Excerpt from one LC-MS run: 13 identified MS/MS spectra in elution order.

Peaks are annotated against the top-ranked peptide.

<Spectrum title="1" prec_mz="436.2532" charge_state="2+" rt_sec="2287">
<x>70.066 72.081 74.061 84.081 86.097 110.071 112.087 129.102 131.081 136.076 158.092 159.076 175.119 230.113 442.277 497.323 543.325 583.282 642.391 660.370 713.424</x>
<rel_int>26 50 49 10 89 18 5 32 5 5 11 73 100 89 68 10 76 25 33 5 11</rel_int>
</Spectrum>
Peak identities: 175.119 is y1, 442.277 is y4, 543.325 is y5, 642.391 is y6, 713.424 is y7, 159.076 is b2, 230.113 is b3, 158.092 is y1-NH3, 74.061 is a1, 131.081 is a2, 70.066 is Imm-P, 72.081 is Imm-V, 112.087 is Imm-R-NH3
Peptide: TGAVTPVAR
Confidence in the match: confident
Other contenders: none
Monoisotopic mass: 870.4923 Da; Precursor mass error: -0.5 ppm; Share of listed intensity explained: 75%; Bond coverage: 5 of 8; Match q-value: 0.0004

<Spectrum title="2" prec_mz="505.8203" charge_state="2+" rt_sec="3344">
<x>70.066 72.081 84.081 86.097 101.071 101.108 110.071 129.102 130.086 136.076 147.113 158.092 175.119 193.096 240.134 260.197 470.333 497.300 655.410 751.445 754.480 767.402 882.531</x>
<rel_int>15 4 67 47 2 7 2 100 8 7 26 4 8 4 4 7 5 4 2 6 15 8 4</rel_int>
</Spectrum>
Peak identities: 147.113 is y1, 260.197 is y2, 470.333 is y4, 655.410 is y6, 754.480 is y7, 882.531 is y8, 751.445 is b7, 129.102 is y1-H2O, 130.086 is y1-NH3, 240.134 is b2-NH3, 101.108 is a1, 70.066 is Imm-P, 72.081 is Imm-V, 84.081 is Imm-K-NH3, 86.097 is Imm-L/I, 101.071 is Imm-Q
Peptide: KQVNAPLLK
Confidence in the match: confident
Other contenders: none
Monoisotopic mass: 1009.6284 Da; Precursor mass error: -2.3 ppm; Share of listed intensity explained: 90%; Bond coverage: 6 of 8; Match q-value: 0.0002

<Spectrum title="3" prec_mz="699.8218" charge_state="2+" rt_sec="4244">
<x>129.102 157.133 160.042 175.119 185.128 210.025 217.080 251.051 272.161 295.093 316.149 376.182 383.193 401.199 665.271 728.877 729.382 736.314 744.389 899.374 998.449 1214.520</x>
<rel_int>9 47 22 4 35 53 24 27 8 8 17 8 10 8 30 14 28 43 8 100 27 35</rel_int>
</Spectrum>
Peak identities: 376.182 is y4, 665.271 is y7, 736.314 is y8, 899.374 is y9, 998.449 is y10, 1214.520 is y12, 185.128 is b2, 272.161 is b3, 401.199 is b4, 129.102 is y1-H2O, 383.193 is b4-H2O, 157.133 is a2, 217.080 is internal SE, 316.149 is internal SEV
Peptide: ALSEVYASSDGGDK
Confidence in the match: confident
Other contenders: none
Monoisotopic mass: 1397.6311 Da; Precursor mass error: -1.4 ppm; Share of listed intensity explained: 71%; Bond coverage: 7 of 13; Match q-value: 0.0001

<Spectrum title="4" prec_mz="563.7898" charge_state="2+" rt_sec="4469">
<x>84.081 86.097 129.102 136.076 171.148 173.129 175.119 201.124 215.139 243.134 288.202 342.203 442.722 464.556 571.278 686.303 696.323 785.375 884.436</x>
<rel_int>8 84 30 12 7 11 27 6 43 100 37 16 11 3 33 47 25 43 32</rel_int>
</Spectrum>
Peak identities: 175.119 is y1, 571.278 is y5, 686.303 is y6, 785.375 is y7, 884.436 is y8, 442.722 is y8++, 243.134 is b2, 342.203 is b3, 215.139 is a2, 86.097 is Imm-L/I
Peptide: LEVVDGMHAR
Confidence in the match: confident
Other contenders: none
Monoisotopic mass: 1125.5601 Da; Precursor mass error: +4.4 ppm; Share of listed intensity explained: 76%; Bond coverage: 5 of 9; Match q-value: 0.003

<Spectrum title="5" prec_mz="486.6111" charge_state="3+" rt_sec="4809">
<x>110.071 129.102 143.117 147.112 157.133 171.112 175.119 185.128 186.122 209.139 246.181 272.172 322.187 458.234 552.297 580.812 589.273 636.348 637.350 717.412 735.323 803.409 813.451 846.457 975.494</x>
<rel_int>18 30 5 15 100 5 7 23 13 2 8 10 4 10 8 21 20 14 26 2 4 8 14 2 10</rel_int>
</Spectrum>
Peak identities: 147.112 is y1, 246.181 is y2, 717.412 is y7, 846.457 is y8, 975.494 is y9, 552.297 is y10++, 580.812 is y11++, 637.350 is y12++, 185.128 is b2, 129.102 is y1-H2O, 322.187 is y6-NH3++, 157.133 is a2, 143.117 is internal IG-CO, 171.112 is internal IG, 186.122 is internal GK
Peptide: AIIGKEEGDTVVVK
Confidence in the match: confident
Other contenders: none
Monoisotopic mass: 1456.8137 Da; Precursor mass error: -1.5 ppm; Share of listed intensity explained: 72%; Bond coverage: 8 of 13; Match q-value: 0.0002

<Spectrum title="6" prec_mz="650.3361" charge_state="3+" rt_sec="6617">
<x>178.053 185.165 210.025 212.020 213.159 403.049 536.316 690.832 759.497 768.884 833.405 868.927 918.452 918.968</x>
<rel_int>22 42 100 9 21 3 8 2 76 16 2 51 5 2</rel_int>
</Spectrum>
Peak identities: 536.316 is y4, 690.832 is y11++, 768.884 is y13++, 833.405 is y14++, 868.927 is y15++, 918.452 is y16++, 213.159 is b2, 185.165 is a2
Peptide: IVAEGVETDKQQDFLTR
Confidence in the match: fairly confident
Other contenders: none
Monoisotopic mass: 1947.9902 Da; Precursor mass error: -1.9 ppm; Share of listed intensity explained: 41%; Bond coverage: 6 of 16; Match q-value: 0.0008

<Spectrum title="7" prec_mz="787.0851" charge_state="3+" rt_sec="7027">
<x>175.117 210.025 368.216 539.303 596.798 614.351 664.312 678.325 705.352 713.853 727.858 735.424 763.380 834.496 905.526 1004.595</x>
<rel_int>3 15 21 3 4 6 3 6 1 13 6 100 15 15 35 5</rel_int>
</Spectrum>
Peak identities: 175.117 is y1, 539.303 is y4, 735.424 is y6, 368.216 is y6++, 834.496 is y7, 1004.595 is y9, 614.351 is b6, 596.798 is b11++, 678.325 is b12++, 727.858 is b13++, 763.380 is b14++
Peptide: KVADTVKYDGDYVAVPVNIHR
Confidence in the match: fairly confident
Other contenders: none
Monoisotopic mass: 2358.2332 Da; Precursor mass error: +0.1 ppm; Share of listed intensity explained: 73%; Bond coverage: 8 of 20; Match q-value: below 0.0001

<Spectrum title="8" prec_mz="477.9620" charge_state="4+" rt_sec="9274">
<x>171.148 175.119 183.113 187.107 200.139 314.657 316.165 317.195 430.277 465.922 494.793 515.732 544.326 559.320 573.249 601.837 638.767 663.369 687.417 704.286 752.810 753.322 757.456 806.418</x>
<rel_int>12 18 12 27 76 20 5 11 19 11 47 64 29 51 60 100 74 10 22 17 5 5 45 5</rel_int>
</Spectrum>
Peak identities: 175.119 is y1, 314.657 is y4++, 515.732 is y7++, 573.249 is y8++, 638.767 is y9++, 704.286 is y10++, 752.810 is y11++, 316.165 is b3-H2O
Peptide: FSVAPMMDWTDRHC(+57.02)R
Confidence in the match: confident
Other contenders: none
Monoisotopic mass: 1907.8229 Da; Precursor mass error: -2.1 ppm; Share of listed intensity explained: 35%; Bond coverage: 7 of 14; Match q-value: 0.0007
Apparently also in the isolation window: NLDVSTLKELAAR (3+), giving 317.195 is y3, 430.277 is y4, 559.320 is y5, 687.417 is y6

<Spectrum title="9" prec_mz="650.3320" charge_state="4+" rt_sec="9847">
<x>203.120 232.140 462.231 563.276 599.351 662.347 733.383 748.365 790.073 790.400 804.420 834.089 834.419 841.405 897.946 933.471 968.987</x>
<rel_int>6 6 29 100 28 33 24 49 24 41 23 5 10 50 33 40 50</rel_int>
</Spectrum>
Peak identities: 232.140 is y2, 462.231 is y4, 563.276 is y5, 662.347 is y6, 733.383 is y7, 804.420 is y8, 790.073 is y21+++, 748.365 is b13++, 841.405 is b14++, 897.946 is b15++, 933.471 is b16++, 968.987 is b17++, 203.120 is a2, 790.400 is y21+++ M+1
Peptide: VMTPRPVADREQDWLAAVTTEGR
Confidence in the match: fairly confident
Other contenders: none
Monoisotopic mass: 2597.3020 Da; Precursor mass error: -1.2 ppm; Share of listed intensity explained: 92%; Bond coverage: 9 of 22; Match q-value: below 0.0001

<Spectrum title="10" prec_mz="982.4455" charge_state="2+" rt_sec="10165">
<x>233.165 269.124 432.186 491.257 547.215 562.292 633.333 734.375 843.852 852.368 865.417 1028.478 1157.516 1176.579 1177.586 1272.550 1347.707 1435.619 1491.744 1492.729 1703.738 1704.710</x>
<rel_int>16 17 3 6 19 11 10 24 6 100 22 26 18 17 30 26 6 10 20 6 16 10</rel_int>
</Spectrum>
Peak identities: 491.257 is y4, 562.292 is y5, 633.333 is y6, 734.375 is y7, 865.417 is y8, 1028.478 is y9, 1157.516 is y10, 1272.550 is y11, 1435.619 is y12, 1703.738 is y15, 852.368 is y15++, 843.852 is y15-NH3++, 233.165 is a2, 269.124 is internal PGN, 432.186 is internal PGNY, 547.215 is internal PGNYD
Peptide: LFPGNYDEYMTAATQSR
Confidence in the match: confident
Other contenders: none
Monoisotopic mass: 1962.8782 Da; Precursor mass error: -0.9 ppm; Share of listed intensity explained: 79%; Bond coverage: 10 of 16; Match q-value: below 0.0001

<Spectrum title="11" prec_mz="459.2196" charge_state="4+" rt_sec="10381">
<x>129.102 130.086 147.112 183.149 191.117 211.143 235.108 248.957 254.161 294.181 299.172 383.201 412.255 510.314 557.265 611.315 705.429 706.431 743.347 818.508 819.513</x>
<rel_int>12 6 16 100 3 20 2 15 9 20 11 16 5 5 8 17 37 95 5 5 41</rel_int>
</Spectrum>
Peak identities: 147.112 is y1, 557.265 is y5, 743.347 is y6, 254.161 is b2, 383.201 is b3, 611.315 is b5, 129.102 is y1-H2O, 130.086 is y1-NH3
Peptide: RPELDFDAFWHEGSK
Confidence in the match: fairly confident
Other contenders: none
Monoisotopic mass: 1832.8482 Da; Precursor mass error: +0.6 ppm; Share of listed intensity explained: 20%; Bond coverage: 6 of 14; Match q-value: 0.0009

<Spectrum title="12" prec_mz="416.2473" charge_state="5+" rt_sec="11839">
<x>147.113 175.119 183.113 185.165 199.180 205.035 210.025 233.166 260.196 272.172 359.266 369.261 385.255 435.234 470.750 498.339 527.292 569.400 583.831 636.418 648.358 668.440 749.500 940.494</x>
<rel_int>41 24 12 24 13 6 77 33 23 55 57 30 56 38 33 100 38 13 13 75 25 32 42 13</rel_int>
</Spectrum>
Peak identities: 147.113 is y1, 260.196 is y2, 359.266 is y3, 569.400 is y5, 435.234 is b7++, 940.494 is b8, 470.750 is b8++, 527.292 is b9++, 583.831 is b10++, 648.358 is b11++, 233.166 is a2
Peptide: LFKDHDLALLEVNPLVIK
Confidence in the match: confident
Other contenders: none
Monoisotopic mass: 2076.1983 Da; Precursor mass error: +0.9 ppm; Share of listed intensity explained: 38%; Bond coverage: 9 of 17; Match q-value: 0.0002
Apparently also in the isolation window: VRLPLGLLLPR (3+), giving 175.119 is y1, 272.172 is y2, 369.261 is b3, 385.255 is y3, 498.339 is y4, 636.418 is b6

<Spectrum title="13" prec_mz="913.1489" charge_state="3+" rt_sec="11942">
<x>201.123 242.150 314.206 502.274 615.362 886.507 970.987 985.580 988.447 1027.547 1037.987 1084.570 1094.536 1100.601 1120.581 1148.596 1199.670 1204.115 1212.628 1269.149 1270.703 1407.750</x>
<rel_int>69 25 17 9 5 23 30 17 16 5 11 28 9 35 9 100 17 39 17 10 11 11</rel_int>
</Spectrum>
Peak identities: 502.274 is y4, 615.362 is y5, 886.507 is y8, 985.580 is y9, 1100.601 is y10, 1199.670 is y11, 1270.703 is y12, 1407.750 is y13, 970.987 is y17++, 1027.547 is y18++, 1084.570 is y19++, 1148.596 is y21++, 1212.628 is y22++, 1269.149 is y23++, 201.123 is b2, 314.206 is b3, 1204.115 is y22-NH3++, 242.150 is internal LQ
Peptide: SLLQGANINQYQHAVDVSALLQQAR
Confidence in the match: confident
Other contenders: none
Monoisotopic mass: 2736.4307 Da; Precursor mass error: -2.1 ppm; Share of listed intensity explained: 91%; Bond coverage: 14 of 24; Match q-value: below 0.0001

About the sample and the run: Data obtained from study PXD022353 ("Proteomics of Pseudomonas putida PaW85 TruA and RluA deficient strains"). Organism(s): Pseudomonas putida KT2440. Recorded for this sample: strain: PaW85 (KT2440 isogenic); material: whole cells; genotype: truA deletion; medium: M9 glucose + casamino acids; time: mid-log phase. The enzyme used for digestion was trypsin. Measurements were performed with LTQ Orbitrap XL as the instrument.